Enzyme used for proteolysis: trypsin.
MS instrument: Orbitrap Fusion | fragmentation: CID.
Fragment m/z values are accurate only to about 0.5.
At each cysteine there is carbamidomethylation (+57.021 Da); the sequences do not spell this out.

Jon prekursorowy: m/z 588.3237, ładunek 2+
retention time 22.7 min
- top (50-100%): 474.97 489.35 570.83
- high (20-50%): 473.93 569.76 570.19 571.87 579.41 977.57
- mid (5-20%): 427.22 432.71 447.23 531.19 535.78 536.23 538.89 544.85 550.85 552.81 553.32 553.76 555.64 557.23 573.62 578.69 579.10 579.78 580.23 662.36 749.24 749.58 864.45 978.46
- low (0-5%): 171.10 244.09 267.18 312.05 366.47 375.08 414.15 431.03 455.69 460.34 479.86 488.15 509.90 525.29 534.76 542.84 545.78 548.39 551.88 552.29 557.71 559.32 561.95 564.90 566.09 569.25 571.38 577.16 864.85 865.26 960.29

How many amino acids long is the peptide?
11 amino acid residues.

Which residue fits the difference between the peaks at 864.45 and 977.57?
Delta = 113.12; match: leucine or isoleucine (L/I) (residue mass 113.08).

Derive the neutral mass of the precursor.
Applying (m/z − 1.00728) × 2 yields 1174.633 Da.

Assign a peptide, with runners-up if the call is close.
VVIDSNTGRSK (confidence 0.99)

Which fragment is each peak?
489.35 (y(9)++), 579.41 (parent-H2O++), 977.57 (y(9)), 749.24 (y(7)), 864.45 (y(8)), 538.89 (y(10)++), 432.71 (y(8)++), 978.46 (y(9) 13C), 447.23 (y(4)), 427.22 (b(4)), 662.36 (y(6)), 548.39 (y(5)), 171.10 (a(2))

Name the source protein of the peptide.
Polyadenylate-binding protein RBP47A (RBP47A, F4I3B3), residues 245 to 255 (other genes whose proteins hold it: 5).

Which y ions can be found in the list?
y4, y5, y6, y7, y8, y9 and y10.